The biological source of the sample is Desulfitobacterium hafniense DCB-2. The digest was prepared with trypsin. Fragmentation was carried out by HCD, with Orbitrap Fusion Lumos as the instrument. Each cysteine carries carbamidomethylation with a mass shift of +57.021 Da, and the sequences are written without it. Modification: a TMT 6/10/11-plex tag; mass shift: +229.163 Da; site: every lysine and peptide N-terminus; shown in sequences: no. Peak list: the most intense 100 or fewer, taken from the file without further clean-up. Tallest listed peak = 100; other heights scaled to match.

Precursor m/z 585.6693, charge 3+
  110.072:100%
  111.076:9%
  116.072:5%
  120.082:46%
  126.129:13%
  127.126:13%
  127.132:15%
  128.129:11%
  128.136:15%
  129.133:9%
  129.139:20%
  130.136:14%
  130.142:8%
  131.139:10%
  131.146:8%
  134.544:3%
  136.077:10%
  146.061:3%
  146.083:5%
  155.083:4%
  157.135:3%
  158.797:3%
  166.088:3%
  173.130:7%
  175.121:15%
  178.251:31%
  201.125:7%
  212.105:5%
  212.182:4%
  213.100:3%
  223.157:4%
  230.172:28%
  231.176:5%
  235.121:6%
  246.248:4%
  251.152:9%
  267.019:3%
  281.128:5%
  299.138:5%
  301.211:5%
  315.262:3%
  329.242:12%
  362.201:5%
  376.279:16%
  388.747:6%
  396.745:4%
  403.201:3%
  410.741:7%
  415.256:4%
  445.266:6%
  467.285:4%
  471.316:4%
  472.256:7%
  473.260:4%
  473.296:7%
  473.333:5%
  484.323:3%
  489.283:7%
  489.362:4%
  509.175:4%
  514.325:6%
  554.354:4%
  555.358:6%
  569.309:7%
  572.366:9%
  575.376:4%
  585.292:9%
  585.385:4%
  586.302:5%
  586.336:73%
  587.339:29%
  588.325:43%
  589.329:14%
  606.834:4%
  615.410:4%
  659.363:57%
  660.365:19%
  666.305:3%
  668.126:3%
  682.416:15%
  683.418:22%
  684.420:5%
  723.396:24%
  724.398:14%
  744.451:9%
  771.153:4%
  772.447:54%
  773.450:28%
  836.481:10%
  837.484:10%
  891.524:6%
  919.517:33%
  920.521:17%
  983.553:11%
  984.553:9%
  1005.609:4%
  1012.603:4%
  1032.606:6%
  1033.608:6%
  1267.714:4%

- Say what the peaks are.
  175.121	y1 +R
489.283	y4 +NSL
723.396	y6 +HP
362.201	y6^2
836.481	y7 +L
983.553	y8 +F
301.211	b1 +A
473.296	b3 +TA
588.325	b4 +D
659.363	b5 +A
772.447	b6 +L
919.517	b7 +F
1032.606	b8 +L
472.256	y4-NH3
569.309	y5-NH3
744.451	a6
891.524	a7
173.130	internal-SL-CO
201.125	internal-SL
212.105	internal-PN
223.157	internal-LH-CO
235.121	internal-HP
251.152	internal-LH
281.128	internal-PNS-H2O
299.138	internal-PNS
110.072	immonium H
120.082	immonium F
230.172	intact tag
126.129	reporter
127.126	reporter
127.132	reporter
128.129	reporter
128.136	reporter
129.133	reporter
129.139	reporter
130.136	reporter
130.142	reporter
131.139	reporter
131.146	reporter
111.076	immonium H isotope
231.176	intact tag isotope
473.260	y4-NH3 isotope
589.329	b4 isotope
660.365	b5 isotope
724.398	y6 isotope
773.450	b6 isotope
837.484	y7 isotope
920.521	b7 isotope
984.553	y8 isotope
1033.608	b8 isotope

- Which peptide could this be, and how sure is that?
  ATADALFLHPNSLR [99%]

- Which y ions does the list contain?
  y1, y4, y6, y7 and y8.